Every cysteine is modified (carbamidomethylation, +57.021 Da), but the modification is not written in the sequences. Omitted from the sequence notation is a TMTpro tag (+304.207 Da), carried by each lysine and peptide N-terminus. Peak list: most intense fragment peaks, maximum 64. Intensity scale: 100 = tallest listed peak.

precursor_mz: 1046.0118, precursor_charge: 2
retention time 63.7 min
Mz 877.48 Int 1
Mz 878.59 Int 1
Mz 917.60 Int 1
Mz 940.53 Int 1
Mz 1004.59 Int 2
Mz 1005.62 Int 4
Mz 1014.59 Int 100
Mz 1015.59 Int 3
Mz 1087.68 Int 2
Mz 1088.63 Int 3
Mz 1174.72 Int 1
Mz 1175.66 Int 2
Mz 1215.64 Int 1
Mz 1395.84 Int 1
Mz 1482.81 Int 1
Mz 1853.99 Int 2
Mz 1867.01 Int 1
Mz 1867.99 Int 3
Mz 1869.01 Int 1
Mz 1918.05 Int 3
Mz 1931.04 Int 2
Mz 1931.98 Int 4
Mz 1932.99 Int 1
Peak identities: b7 1004.59
Shortlist: {"GM[Oxidation]TSGYSPIGACIVSDR": 0.60}

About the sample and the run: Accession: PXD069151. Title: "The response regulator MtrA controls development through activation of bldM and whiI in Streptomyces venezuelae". The biological material was derived from Streptomyces venezuelae. The study asks how the response regulator MtrA controls development in Streptomyces venezuelae, whose deletion mutant is bald on R2YE but sporulates on MYM agar. Wild-type and mtrA deletion strains were grown on MYM or R2YE (without glucose) agar and compared by TMT-multiplexed proteomics. Mycelium from 5-day agar colonies lysed (SDS, French press, boiling), methanol/chloroform precipitated, trypsin digested, TMT16plex (12 channels) labelled, pooled, high-pH reversed-phase fractionated, analysed on Orbitrap Eclipse with RTS. The sample: strain: NRRL B-65442; material: mycelium from agar colonies; time: 5 days; mixed channels: wild type and mtrA deletion, each on MYM agar and R2YE agar; genome: NZ_CP018074.1. Proteolysis was carried out with trypsin. Note that the data were acquired on Orbitrap Eclipse with CID fragmentation. Fragment masses are of low resolution, good to about 0.5 m/z.